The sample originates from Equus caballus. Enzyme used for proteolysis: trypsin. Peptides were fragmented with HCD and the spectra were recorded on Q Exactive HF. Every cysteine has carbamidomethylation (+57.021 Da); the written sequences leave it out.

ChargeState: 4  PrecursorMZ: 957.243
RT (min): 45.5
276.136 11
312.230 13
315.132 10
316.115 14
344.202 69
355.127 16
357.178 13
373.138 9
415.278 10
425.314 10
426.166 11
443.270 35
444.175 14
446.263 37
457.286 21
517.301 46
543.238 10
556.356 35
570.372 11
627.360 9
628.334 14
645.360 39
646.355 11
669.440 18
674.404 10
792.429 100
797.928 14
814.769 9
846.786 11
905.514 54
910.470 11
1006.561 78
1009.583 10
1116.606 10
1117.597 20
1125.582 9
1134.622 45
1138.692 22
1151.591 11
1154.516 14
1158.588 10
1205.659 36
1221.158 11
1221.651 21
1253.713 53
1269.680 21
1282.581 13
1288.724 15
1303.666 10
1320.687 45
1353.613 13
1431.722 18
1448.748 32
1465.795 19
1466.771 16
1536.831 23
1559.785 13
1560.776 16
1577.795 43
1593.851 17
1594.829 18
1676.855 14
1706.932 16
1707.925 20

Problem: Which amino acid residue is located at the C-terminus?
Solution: K (lysine).

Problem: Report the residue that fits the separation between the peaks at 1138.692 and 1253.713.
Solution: The spacing comes out at 115.021. That corresponds to aspartate (D), residue mass 115.027.

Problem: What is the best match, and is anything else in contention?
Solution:
- MLVVLLQANRDPDAGIDEAQVEQDAQTLFQAGELK [0.99]

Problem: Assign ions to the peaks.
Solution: 276.136 (internal FQ), 312.230 (internal LVV), 315.132 (internal QDA), 316.115 (internal DEA), 344.202 (b3), 355.127 (internal EQD-H2O), 357.178 (internal QVE), 373.138 (internal EQD), 415.278 (a4), 425.314 (internal LVVL), 443.270 (b4), 444.175 (internal DEAQ), 446.263 (y4), 517.301 (y5), 556.356 (b5), 627.360 (b11++), 628.334 (y6-NH3), 645.360 (y6), 669.440 (b6), 792.429 (y7), 905.514 (y8), 1006.561 (y9), 1116.606 (y10-H2O), 1117.597 (y10-NH3), 1134.622 (y10), 1138.692 (b10), 1205.659 (y11), 1253.713 (b11), 1303.666 (y12-NH3), 1320.687 (y12), 1431.722 (y13-NH3), 1448.748 (y13), 1465.795 (b13), 1536.831 (b14), 1559.785 (y14-H2O), 1560.776 (y14-NH3), 1577.795 (y14), 1593.851 (b15), 1676.855 (y15), 1706.932 (b16), 1707.925 (b16 M+1)

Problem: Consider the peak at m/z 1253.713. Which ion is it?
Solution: The peak at m/z 1253.713 belongs to b11, i.e. the first 11 residues (MLVVLLQANRD), charge 1+.

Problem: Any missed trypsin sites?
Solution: 1; cleavage was missed after R10.

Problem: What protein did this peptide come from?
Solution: Annexin (ANXA5, A0A3Q2I5B6), residues 181 to 215 (other genes whose proteins hold it: 1).

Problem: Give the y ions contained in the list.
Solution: y4, y5, y6, y7, y8, y9, y10, y11, y12, y13, y14 and y15.